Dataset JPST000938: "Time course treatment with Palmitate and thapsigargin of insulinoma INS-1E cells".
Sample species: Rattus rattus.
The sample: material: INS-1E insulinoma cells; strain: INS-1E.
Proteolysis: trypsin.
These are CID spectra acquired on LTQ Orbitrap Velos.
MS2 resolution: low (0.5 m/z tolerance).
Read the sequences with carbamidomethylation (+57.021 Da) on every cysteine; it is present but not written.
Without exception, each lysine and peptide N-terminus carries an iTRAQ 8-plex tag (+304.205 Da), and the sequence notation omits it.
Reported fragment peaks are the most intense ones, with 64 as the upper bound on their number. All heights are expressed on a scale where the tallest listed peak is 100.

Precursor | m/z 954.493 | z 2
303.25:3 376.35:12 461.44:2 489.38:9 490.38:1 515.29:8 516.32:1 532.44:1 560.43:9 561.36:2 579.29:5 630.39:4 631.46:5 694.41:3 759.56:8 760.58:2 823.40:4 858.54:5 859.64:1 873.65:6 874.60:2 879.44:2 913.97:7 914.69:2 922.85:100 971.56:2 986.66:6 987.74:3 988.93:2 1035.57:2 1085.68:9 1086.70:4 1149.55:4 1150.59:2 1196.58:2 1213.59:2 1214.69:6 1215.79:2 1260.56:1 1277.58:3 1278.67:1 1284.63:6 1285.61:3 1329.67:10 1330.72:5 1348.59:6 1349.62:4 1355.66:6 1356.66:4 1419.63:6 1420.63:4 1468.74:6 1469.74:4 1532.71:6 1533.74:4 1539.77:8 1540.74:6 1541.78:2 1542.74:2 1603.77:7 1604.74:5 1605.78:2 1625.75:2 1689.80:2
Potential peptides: {"ALAAQNIVEDM(ox)EQR": 0.99}
Chemical formula: C72[13C]7H134N23[15N]O28S
Source protein: UDP-N-acetylglucosamine pyrophosphorylase 1 (Uap1, D3ZF39)
Location: 229-242
Order taken from the database: M11-E12, Q13-R14
Peak assignments:
303.25 3 y2
376.35 12 b1
461.44 2 a2
489.38 9 b2
490.38 1 b2 isotope
515.29 8 unassigned
516.32 1 unassigned
532.44 1 a3
560.43 9 b3
561.36 2 unassigned
579.29 5 y4
630.39 4 unassigned
631.46 5 b4
694.41 3 y5
759.56 8 b5
760.58 2 b5 isotope
823.40 4 y6
858.54 5 unassigned
859.64 1 unassigned
873.65 6 b6
874.60 2 b6 isotope
879.44 2 unassigned
913.97 7 unassigned
914.69 2 unassigned
922.85 100 y7
971.56 2 unassigned
986.66 6 b7
987.74 3 b7 isotope
988.93 2 unassigned
1035.57 2 unassigned
1085.68 9 b8
1086.70 4 b8 isotope
1149.55 4 y9
1150.59 2 y9 isotope
1196.58 2 unassigned
1213.59 2 unassigned
1214.69 6 b9
1215.79 2 b9 isotope
1260.56 1 unassigned
1277.58 3 y10
1278.67 1 y10 isotope
1284.63 6 unassigned
1285.61 3 unassigned
1329.67 10 b10
1330.72 5 unassigned
1348.59 6 y11
1349.62 4 y11 isotope
1355.66 6 unassigned
1356.66 4 unassigned
1419.63 6 y12
1420.63 4 y12 isotope
1468.74 6 unassigned
1469.74 4 unassigned
1532.71 6 y13
1533.74 4 y13 isotope
1539.77 8 unassigned
1540.74 6 unassigned
1541.78 2 unassigned
1542.74 2 unassigned
1603.77 7 unassigned
1604.74 5 unassigned
1605.78 2 unassigned
1625.75 2 unassigned
1689.80 2 unassigned